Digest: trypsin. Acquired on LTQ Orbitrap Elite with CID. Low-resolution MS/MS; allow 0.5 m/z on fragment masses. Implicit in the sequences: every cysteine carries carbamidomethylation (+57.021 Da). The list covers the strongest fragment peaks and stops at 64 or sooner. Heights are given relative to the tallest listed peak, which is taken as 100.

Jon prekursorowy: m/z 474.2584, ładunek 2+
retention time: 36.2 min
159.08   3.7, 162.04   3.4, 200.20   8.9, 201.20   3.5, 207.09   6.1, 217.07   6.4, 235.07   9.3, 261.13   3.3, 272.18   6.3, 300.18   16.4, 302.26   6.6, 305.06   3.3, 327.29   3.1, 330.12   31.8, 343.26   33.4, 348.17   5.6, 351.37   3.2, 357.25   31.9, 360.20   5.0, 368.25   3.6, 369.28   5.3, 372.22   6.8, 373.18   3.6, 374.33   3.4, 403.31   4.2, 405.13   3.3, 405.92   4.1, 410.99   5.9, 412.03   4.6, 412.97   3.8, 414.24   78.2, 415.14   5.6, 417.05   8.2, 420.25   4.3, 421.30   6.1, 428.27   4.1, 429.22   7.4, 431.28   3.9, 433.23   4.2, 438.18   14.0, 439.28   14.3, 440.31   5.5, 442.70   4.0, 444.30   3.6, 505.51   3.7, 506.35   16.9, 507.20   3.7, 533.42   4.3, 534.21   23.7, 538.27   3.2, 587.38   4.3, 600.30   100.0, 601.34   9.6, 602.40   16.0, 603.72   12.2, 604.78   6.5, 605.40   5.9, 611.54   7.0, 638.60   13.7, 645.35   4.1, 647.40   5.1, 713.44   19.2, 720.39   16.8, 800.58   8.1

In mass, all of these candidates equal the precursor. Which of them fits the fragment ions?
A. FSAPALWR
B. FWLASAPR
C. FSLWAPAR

Chosen: C (FSLWAPAR).

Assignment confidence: 0.98
Labelled peaks: 343.26: y3; 414.24: y4; 600.30: y5; 713.44: y6; 357.25: y6(2+); 800.58: y7; 235.07: b2; 348.17: b3; 534.21: b4; 605.40: b5; 217.07: b2-18; 330.12: b3-18; 587.38: b5-18; 207.09: a2; 159.08: W immonium; 415.14: y4 M+1; 601.34: y5 M+1